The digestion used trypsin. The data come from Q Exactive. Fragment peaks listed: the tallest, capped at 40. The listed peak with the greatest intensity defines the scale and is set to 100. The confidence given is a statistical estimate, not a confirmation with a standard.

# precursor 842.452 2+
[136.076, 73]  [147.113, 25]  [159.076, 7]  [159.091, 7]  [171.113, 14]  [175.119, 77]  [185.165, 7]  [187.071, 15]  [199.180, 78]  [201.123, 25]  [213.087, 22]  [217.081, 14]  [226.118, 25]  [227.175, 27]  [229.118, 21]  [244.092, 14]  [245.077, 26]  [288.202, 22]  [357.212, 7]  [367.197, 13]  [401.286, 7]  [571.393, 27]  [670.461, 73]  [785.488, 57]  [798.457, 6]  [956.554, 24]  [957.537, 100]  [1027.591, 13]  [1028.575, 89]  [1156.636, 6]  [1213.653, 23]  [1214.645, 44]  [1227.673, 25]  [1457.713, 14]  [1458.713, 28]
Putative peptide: ILDEGQAGDN[+0.9840]VGLLLR, probability 99%
Calculated monoisotopic mass: 1682.8839 Da
Explained intensity: 70%
Bonds covered: 11 of 15
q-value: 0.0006
Fragment annotation: int(EG-CO) = 159.076; int(GL) = 171.113; y1 = 175.119; int(EG) = 187.071; a2 = 199.180; int(LD-CO) = 201.123; int(DE-CO) = 217.081; b2 = 227.175; int(LD) = 229.118; int(AGD) = 244.092; int(DE) = 245.077; y2 = 288.202; y3 = 401.286; y5 = 571.393; y6 = 670.461; y7 = 785.488; y9 = 957.537; y10 = 1028.575; y11 = 1156.636; y12 = 1213.653; y14 = 1457.713